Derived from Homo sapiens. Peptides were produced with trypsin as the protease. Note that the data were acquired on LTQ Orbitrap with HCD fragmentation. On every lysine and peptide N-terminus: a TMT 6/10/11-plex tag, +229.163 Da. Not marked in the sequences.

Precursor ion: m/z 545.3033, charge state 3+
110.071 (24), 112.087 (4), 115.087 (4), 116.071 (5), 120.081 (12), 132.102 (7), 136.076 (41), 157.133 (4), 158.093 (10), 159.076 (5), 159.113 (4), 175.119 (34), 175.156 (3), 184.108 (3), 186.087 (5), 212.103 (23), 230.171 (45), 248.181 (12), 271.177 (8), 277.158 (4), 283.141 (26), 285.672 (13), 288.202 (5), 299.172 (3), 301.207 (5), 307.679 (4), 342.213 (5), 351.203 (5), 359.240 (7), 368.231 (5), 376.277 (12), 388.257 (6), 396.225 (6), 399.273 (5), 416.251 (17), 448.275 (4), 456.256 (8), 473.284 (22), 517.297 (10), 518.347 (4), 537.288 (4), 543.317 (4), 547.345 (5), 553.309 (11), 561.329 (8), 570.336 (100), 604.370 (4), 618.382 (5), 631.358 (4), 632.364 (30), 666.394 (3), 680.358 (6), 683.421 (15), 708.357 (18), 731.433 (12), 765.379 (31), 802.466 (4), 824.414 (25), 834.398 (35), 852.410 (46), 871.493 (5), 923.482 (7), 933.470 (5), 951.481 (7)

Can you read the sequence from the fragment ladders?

Precursor: m/z 545.3033; charge: 3+; neutral mass: 1632.888 Da.

The y series goes from the C-terminus, and its starting value is water plus a proton (19.018):
y1 175.119: +156.101 = R
y2 288.202: +113.083 = L/I
y3 359.240: +71.038 = A
y4 473.284: +114.044 = N
y5 570.336: +97.052 = P
y6 683.421: +113.085 = L/I
How far from the last y ion to MH+? 950.47 = a gap (residues unknown)

b ions, from the N-terminus, starting at a proton (1.007):
b1 416.251: +415.244 = W with the terminal +229.16
b3 708.357: +292.106 = a gap (could be E + Y, in either order)
b4 765.379: +57.022 = G
b5 852.410: +87.031 = S
b6 951.481: +99.071 = V

Result: W<gap 292.106>GSVLPNALR, incomplete where a mass is shown. L = Leu or Ile.

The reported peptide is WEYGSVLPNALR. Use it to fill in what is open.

Gap 292.106 -> EY (292.106)
Total: 1632.883 Da calculated, 1632.888 Da from the precursor.

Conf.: confident, 99%
Labelled peaks: 570.336 is y5+; 852.410 is b5+; 230.171 is whole tag; 136.076 is Imm-Y; 834.398 is b5-H2O+; 175.119 is y1+; 765.379 is b4+; 283.141 is int PNA; 824.414 is a5+; 212.103 is int PN; 473.284 is y4+; 708.357 is b3+; 416.251 is b1+; 683.421 is y6+; 285.672 is y5++; 553.309 is y5-NH3+; 158.093 is y1-NH3+; 517.297 is a2+; 271.177 is y2-NH3+; 456.256 is y4-NH3+; 923.482 is a6+; 359.240 is y3+; 951.481 is b6+; 388.257 is a1+; 680.358 is a3+; 396.225 is int LPNA; 933.470 is b6-H2O+; 342.213 is y6++; 186.087 is int NA; 288.202 is y2+; 277.158 is y5-NH3++; 112.087 is Imm-R-NH3; 299.172 is int NAL; 184.108 is int PN-CO; 666.394 is y6-NH3+